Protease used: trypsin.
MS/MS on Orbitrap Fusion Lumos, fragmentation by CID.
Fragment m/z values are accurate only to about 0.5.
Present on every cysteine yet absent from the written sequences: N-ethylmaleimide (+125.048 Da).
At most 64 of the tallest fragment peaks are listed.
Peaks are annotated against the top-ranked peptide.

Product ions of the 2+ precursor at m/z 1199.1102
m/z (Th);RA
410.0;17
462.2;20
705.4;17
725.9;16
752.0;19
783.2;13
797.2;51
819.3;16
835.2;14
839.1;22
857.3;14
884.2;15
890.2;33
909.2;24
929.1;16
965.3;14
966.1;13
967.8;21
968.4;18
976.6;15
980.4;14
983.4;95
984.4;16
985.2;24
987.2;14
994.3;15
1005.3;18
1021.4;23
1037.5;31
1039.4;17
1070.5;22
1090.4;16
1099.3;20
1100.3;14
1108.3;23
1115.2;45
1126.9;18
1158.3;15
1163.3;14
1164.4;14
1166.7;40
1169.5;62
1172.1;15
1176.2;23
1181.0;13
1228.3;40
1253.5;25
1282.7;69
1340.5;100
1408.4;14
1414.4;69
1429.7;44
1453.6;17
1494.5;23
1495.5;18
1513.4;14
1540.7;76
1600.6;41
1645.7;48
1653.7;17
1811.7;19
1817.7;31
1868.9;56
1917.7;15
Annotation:
462.2 y4
705.4 y7
857.3 b9
890.2 y9
1037.5 y10
1039.4 b11-H2O
1166.7 y11
1253.5 y12
1340.5 y13
1453.6 y14
1540.7 y15
1653.7 y16
1811.7 y18
1868.9 y19
Sequences that fit: {"NVESVGGTISISSEFGQGSVTTLK": 0.99}
Chemical formula: C102H169N27O39
Monoisotopic mass: 2396.2071 Da
Precursor error: -0.5 ppm
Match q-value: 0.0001
Precursor neutral mass: 2396.206 Da